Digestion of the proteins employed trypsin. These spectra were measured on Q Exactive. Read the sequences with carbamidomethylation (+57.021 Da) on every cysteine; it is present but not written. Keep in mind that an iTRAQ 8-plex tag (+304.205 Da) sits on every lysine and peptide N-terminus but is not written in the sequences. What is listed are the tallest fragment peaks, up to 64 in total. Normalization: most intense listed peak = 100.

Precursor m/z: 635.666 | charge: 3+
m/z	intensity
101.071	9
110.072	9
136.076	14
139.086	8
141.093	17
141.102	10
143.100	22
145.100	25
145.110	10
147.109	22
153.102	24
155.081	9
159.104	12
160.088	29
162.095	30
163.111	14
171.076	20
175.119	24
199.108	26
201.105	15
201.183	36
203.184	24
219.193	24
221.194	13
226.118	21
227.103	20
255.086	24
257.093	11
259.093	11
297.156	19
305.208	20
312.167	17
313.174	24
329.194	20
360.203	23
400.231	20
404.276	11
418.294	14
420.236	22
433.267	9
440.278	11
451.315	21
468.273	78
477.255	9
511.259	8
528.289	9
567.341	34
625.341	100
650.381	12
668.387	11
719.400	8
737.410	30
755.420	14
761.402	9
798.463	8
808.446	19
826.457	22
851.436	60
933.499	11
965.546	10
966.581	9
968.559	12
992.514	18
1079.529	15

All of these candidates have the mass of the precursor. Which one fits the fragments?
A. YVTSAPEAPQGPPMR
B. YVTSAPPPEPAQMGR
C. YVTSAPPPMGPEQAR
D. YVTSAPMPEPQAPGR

D (YVTSAPMPEPQAPGR). The counts of b and y ions that match are 7 for A, 7 for B, 7 for C and 13 for D.

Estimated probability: 0.99
What each peak is: imm. Q at 101.071, imm. Y at 136.076, internal PG at 155.081, y1 at 175.119, internal PE-CO at 199.108, internal PQ at 226.118, internal PE at 227.103, internal PQA at 297.156, y3-NH3 at 312.167, y6^2+ at 313.174, y3 at 329.194, y4 at 400.231, a1 at 440.278, b1 at 468.273, y5-NH3 at 511.259, y5 at 528.289, b2 at 567.341, y6 at 625.341, b3-H2O at 650.381, b3 at 668.387, b4-H2O at 737.410, b4 at 755.420, a5 at 798.463, b5-H2O at 808.446, b5 at 826.457, y8 at 851.436, y10 at 1079.529